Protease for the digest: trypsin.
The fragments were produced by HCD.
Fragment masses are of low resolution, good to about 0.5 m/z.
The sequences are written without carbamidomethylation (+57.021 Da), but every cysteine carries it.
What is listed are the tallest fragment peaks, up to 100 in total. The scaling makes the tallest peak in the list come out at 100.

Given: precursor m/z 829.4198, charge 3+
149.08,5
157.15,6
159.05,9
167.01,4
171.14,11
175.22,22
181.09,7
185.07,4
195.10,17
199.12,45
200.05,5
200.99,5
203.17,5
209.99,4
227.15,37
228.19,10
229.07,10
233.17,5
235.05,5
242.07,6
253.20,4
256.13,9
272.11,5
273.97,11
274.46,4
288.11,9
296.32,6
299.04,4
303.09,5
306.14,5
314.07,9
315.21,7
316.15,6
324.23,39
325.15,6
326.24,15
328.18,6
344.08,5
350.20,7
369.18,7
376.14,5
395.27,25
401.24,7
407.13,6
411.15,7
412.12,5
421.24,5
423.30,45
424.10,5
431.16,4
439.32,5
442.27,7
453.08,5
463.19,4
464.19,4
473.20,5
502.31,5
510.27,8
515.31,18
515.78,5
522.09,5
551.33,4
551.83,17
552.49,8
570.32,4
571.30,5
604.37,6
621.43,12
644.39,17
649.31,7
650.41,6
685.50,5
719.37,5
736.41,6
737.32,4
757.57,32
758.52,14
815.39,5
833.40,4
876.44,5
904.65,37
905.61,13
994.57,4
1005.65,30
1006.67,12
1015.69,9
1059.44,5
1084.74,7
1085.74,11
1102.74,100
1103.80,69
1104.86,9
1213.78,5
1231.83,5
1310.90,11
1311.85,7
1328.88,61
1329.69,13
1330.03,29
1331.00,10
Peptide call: ASDLDFSPPEVPEPTFLENLLR (almost certain, 99%)
Mods: none
Mass error: -0.0 ppm
Matched intensity: 45%
Bonds covered: 14 of 21
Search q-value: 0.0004
Order taken from the database: A1-S2, D3-D5, P9-V11, N19-L21
Ion assignments:
m/z 159.05: b2
m/z 175.22: y1
m/z 256.13: b3-H2O
m/z 502.31: b5
m/z 515.31: y4
m/z 551.83: y9²⁺
m/z 621.43: a6
m/z 644.39: y5
m/z 649.31: b6
m/z 736.41: b7
m/z 757.57: y6
m/z 758.52: y6+i
m/z 833.40: b8
m/z 904.65: y7
m/z 905.61: y7+i
m/z 1005.65: y8
m/z 1006.67: y8+i
m/z 1084.74: y9-H2O
m/z 1085.74: y9-NH3
m/z 1102.74: y9
m/z 1103.80: y9+i
m/z 1213.78: y10-H2O
m/z 1231.83: y10
m/z 1328.88: y11
m/z 1329.69: y11+i